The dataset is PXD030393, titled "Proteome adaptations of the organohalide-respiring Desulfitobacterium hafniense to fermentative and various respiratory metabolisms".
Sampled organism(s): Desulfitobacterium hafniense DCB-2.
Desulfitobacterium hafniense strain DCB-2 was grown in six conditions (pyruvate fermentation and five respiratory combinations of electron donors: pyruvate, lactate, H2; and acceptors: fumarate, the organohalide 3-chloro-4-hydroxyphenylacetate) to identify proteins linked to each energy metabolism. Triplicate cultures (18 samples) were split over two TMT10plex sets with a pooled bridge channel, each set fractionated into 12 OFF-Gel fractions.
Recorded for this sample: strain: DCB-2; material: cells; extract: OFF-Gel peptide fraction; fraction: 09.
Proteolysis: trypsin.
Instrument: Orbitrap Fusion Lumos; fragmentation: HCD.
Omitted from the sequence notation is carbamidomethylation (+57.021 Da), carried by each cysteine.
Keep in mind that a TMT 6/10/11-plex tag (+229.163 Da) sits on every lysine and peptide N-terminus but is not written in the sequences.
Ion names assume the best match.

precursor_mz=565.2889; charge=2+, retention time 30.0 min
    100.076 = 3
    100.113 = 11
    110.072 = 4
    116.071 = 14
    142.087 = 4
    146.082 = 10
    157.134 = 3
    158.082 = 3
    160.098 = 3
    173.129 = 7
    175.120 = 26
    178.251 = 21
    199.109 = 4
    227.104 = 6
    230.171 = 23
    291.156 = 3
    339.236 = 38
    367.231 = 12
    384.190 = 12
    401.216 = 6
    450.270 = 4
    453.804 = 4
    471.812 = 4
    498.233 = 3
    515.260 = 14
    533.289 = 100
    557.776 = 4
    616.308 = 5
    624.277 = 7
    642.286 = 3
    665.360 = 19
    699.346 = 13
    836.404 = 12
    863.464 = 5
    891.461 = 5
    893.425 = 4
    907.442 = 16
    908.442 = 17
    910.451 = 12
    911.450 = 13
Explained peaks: 175.120 is y1 | 401.216 is y3 | 515.260 is y4 | 616.308 is y5 | 367.231 is b1 | 384.190 is y3-17 | 498.233 is y4-17 | 699.346 is y6-64 | 450.270 is b2-64 | 665.360 is b4-64 | 891.461 is b6-64 | 339.236 is a1 | 533.289 is prec-64(2+) | 110.072 is imm. H | 230.171 is tag ion
Leading candidate: HM(ox)TNPER
Confidence: 0.99
Other possibilities: none
Calculated mass: 1128.5549 Da
Matched intensity: 59%
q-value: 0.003
From protein: CoA-substrate-specific enzyme activase (Dhaf_2933, B8FYN3)
Measured neutral mass: 1128.563 Da
Residues whose order the peaks leave open: P5-E6